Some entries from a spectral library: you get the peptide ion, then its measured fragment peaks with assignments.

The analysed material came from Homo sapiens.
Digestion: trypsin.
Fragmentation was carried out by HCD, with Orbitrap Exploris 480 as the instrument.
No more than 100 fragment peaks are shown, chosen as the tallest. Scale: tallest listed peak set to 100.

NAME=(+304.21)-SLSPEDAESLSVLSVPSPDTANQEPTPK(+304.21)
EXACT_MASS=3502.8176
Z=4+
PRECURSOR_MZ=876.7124
m/z,RelativeIntensity,annotation
110.071,4,
136.076,4,
152.057,4,
157.097,4,int. SP-CO
159.113,6,int. SV-CO
167.081,3,int. SP-H2O
171.113,10,int. PT-CO
173.128,5,int. LS-CO
175.119,3,
183.113,4,int. LS-H2O
185.092,9,int. SP
187.071,4,int. DA
187.108,5,int. SV
199.071,5,
199.108,9,int. PT
201.087,7,int. AE
201.123,6,int. LS
213.087,7,int. PD
227.102,5,int. PE
230.170,10,
243.109,5,int. NQ
270.108,8,
270.145,15,int. SLS-H2O
274.690,17,y2++
282.181,5,
288.155,3,int. SLS
296.124,6,int. SPE-H2O
305.214,6,cleaved tag
314.134,9,int. SPE
316.114,5,int. EDA
342.129,28,int. PED
367.161,4,
369.213,4,
381.177,4,
385.172,6,int. PDTA
388.288,4,
392.246,5,b1+
397.171,5,int. PSPD
413.166,6,int. PEDA
451.320,16,y1+
454.193,3,
458.240,6,
467.246,25,
480.209,4,
482.187,3,
493.759,5,
498.219,3,int. PSPDT
499.215,7,int. PDTAN
502.764,41,
505.330,14,b2+
542.209,9,int. PEDAE
547.370,5,
548.373,100,y2+
551.246,5,
558.280,4,
567.286,22,
569.256,5,int. PSPDTA
574.352,8,b3-H2O+
591.359,4,
592.362,81,b3+
601.796,15,
610.246,4,
610.802,15,
611.230,5,
627.273,5,int. PDTANQ
629.241,3,int. PEDAES
649.420,8,y3+
658.339,5,
659.405,7,
683.300,5,
692.850,6,
701.855,8,
710.860,4,
728.462,6,y4-H2O+
739.289,4,
742.884,3,y11-NH3++
745.471,4,
746.473,73,y4+
751.394,6,y11++
756.316,7,
794.333,3,
811.356,7,
818.458,20,b5+
843.437,8,y13++
857.505,9,y5-H2O+
923.375,5,
933.484,34,b6+
940.401,8,
986.555,3,y6-NH3+
1003.584,3,
1004.520,21,b7+
1117.618,5,y7+
1133.565,25,b8+
1202.585,21,b9-H2O+
1220.596,8,b9+
1333.683,4,b10+
1402.701,8,b11-H2O+
1595.797,3,
1596.797,4,
1597.798,5,
$$$$
ID confidence: 0.99

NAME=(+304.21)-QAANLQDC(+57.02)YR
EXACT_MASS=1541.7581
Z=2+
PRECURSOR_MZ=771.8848
m/z,RelativeIntensity,annotation
110.071,2,
112.050,5,
112.087,5,R-NH3 immonium
115.087,2,
116.071,2,
136.062,10,
136.076,10,Y immonium
138.055,3,
152.057,9,
154.073,2,
154.185,4,
154.296,3,
157.108,2,y1-H2O+
158.092,9,y1-NH3+
170.117,3,
173.149,3,
175.119,29,y1+
186.087,3,int. AN
206.092,3,
228.134,2,int. NL
230.170,19,
242.150,3,int. LQ
244.093,3,int. QD
248.194,5,
257.124,4,int. AAN
276.064,3,int. DC(+57.02)
279.154,2,
296.106,6,int. C(+57.02)Y-CO
305.214,11,cleaved tag
312.049,3,
321.156,8,y2-NH3+
322.240,4,
324.101,2,int. C(+57.02)Y
338.182,7,y2+
342.213,2,
343.208,3,
345.198,2,
357.176,2,int. LQD
367.161,1,
370.208,3,int. AANL
387.096,3,
404.123,2,int. QDC(+57.02)
405.278,8,a1+
407.203,3,
433.273,22,b1+
451.320,3,
481.186,8,y3-NH3+
481.240,3,
498.213,75,y3+
498.264,2,
504.310,12,b2+
518.245,2,
547.351,3,a3+
567.003,4,
575.347,11,b3+
595.230,1,y4-H2O+
596.212,6,y4-NH3+
613.239,8,y4+
629.326,1,
630.331,2,
647.355,2,
661.396,2,a4+
688.387,2,
689.390,19,b4+
724.272,3,y5-NH3+
741.299,6,y5+
763.372,4,precursor-NH3++
774.479,2,a5+
802.473,6,b5+
835.411,2,
854.383,6,y6+
890.443,2,
891.443,2,
930.530,3,b6+
934.372,2,
951.399,6,y7-NH3+
968.427,6,y7+
1028.534,2,b7-NH3+
1039.462,9,y8+
1045.561,5,b7+
1093.471,1,y9-NH3+
1110.498,17,y9+
1221.535,2,
1238.555,4,
1295.580,3,
1313.600,10,
1327.613,2,
1352.596,2,
1353.597,2,
1367.616,2,
1368.615,10,
1369.615,13,
1370.622,22,
1385.639,35,
1386.640,56,
1387.646,100,
1413.631,3,
1414.636,4,
1415.641,5,
1416.646,5,
$$$$
ID confidence: 0.99

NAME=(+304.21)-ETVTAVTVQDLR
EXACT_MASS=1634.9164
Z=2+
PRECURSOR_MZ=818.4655
m/z,RelativeIntensity,annotation
112.087,2,R-NH3 immonium
115.087,1,
116.071,1,
152.057,1,
156.113,3,
157.108,1,y1-H2O+
158.092,5,y1-NH3+
164.536,3,
164.647,3,
173.129,2,int. TV-CO
173.149,2,
175.119,24,y1+
201.123,3,int. TV
229.118,1,int. DL
230.170,11,
244.092,3,int. QD
253.166,1,
254.150,2,int. VTA-H2O
271.176,7,y2-NH3+
272.161,2,int. VTA
288.203,100,y2+
298.187,2,
305.214,4,cleaved tag
329.182,1,int. TVQ
343.161,1,int. VQD
355.197,3,
357.177,1,int. QDL
359.209,2,
373.208,2,int. TVTA
386.203,2,y3-NH3+
394.727,6,
403.230,4,y3+
406.262,5,a1+
434.257,14,b1+
444.208,2,int. TVQD
454.267,2,
472.276,1,
491.278,1,
494.786,2,
503.790,2,
507.309,2,a2+
514.262,2,y4-NH3+
531.289,2,y4+
535.305,10,b2+
606.377,3,a3+
616.362,2,b3-H2O+
630.357,3,y5+
634.329,1,
634.372,9,b3+
651.339,1,
691.394,1,
714.381,1,y6-NH3+
717.410,3,b4-H2O+
731.404,5,y6+
735.421,9,b4+
750.411,2,
751.407,2,
778.461,1,a5+
788.448,4,b5-H2O+
796.451,3,
806.458,15,b5+
809.460,2,precursor-H2O++
830.472,3,y7+
833.447,1,
901.509,4,y8+
905.527,10,b6+
988.564,5,b7-H2O+
1002.557,9,y9+
1006.574,5,b7+
1087.632,2,b8-H2O+
1101.627,6,y10+
1158.646,1,
1193.610,3,
1202.674,14,y11+
1331.718,2,
1348.729,4,b10+
1362.736,1,
1388.739,2,
1406.760,8,
1419.757,2,
1434.771,1,
1435.779,2,
1436.781,7,
1437.781,8,
1445.773,1,
1460.777,1,
1461.778,3,
1462.789,6,
1463.785,17,
1478.795,12,
1479.800,20,
1480.806,72,
1481.806,79,
1507.798,1,
1508.796,2,
1509.806,4,
1510.806,4,
$$$$
ID confidence: 0.99